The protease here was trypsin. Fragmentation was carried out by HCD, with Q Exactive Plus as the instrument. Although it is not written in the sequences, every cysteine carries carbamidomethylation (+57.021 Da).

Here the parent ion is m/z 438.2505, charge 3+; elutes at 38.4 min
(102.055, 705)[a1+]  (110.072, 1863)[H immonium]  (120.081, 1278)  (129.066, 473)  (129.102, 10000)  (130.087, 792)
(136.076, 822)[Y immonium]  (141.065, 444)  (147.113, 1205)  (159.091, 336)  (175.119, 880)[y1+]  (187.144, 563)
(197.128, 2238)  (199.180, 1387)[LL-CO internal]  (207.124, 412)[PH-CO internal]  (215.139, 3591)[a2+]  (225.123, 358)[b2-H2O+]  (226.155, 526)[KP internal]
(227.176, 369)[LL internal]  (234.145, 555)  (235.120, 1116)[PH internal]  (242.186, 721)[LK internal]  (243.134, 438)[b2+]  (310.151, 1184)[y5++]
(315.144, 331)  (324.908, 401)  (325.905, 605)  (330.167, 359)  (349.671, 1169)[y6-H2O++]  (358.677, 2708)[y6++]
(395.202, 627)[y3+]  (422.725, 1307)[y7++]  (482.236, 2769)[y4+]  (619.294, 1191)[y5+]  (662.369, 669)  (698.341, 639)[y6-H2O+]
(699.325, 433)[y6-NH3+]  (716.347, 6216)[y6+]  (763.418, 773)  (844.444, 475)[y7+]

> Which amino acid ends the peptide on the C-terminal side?
Arginine [R].

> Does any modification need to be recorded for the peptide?
No, nothing to report.

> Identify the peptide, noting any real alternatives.
ELLLKPHSYGR
Match probability: 99%

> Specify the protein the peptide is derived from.
SAM pointed domain-containing Ets transcription factor (SPDEF, O95238), residues 257 to 267.

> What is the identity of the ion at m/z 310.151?
The signal at m/z 310.151 is annotated y5++: the last 5 residues (HSYGR), charge 2+.

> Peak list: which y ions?
y1, y3, y4, y5, y6 and y7.

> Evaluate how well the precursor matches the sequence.
By calculation the m/z is 438.2506, which means an error of -0.2 ppm.